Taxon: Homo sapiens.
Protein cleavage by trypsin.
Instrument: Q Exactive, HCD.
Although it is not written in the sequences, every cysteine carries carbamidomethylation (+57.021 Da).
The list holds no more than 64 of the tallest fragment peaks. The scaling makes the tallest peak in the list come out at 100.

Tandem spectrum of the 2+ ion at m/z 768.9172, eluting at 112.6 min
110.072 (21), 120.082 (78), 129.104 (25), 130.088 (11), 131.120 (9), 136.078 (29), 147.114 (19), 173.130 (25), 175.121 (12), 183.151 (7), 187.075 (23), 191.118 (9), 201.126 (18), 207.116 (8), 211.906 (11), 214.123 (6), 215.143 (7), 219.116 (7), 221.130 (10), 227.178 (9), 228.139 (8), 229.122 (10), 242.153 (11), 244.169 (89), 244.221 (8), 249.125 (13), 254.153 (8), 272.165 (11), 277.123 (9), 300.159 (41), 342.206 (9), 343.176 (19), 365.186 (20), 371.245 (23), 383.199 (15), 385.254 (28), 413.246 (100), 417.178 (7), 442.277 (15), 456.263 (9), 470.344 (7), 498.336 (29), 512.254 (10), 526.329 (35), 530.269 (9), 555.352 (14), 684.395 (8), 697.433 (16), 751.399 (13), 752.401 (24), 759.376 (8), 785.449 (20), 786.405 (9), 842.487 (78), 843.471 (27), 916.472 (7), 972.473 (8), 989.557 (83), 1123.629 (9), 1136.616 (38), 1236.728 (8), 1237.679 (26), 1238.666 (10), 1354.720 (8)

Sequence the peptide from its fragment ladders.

Charge 2+ and m/z 768.9172 put the neutral mass of the precursor at 1535.820 Da.

y series, C-terminal end first, starting from the mass of water plus a proton (19.018):
y1 175.121: +156.103 = R
y3 371.245: +196.124 = possibly P + V
y4 442.277: +71.032 = A
y5 555.352: +113.075 = L/I
y6 684.395: +129.043 = E
y7 785.449: +101.054 = T
y8 842.487: +57.038 = G
y9 989.557: +147.070 = F
y10 1136.616: +147.059 = F
y11 1237.679: +101.063 = T
The whole peptide (MH+) lies 299.15 above the last y ion, matching possibly L/I + W

b series, N-terminal residue first, counted from a proton (1.007):
b? 187.075: +186.068 = possibly W, or A + D, or E + G
b? 300.159: +113.084 = L/I

What the steps support is [186.068]LTFFGTELA[196.124]R; they leave the rest open. L stands for leucine or isoleucine, which have the same mass.

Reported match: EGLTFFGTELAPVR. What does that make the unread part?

186.068 Da is EG, whose residues add up to 186.064.
196.124 Da is PV, whose residues add up to 196.121.
Its calculated mass is 1535.798 Da, and the precursor gives 1535.820.

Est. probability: 99%
Matched peaks:
175.121: y1
371.245: y3
442.277: y4
555.352: y5
684.395: y6
785.449: y7
842.487: y8
989.557: y9
1136.616: y10
1237.679: y11
187.075: b2
300.159: b3
383.199: b4-18
530.269: b5-18
272.165: a3
120.082: immonium F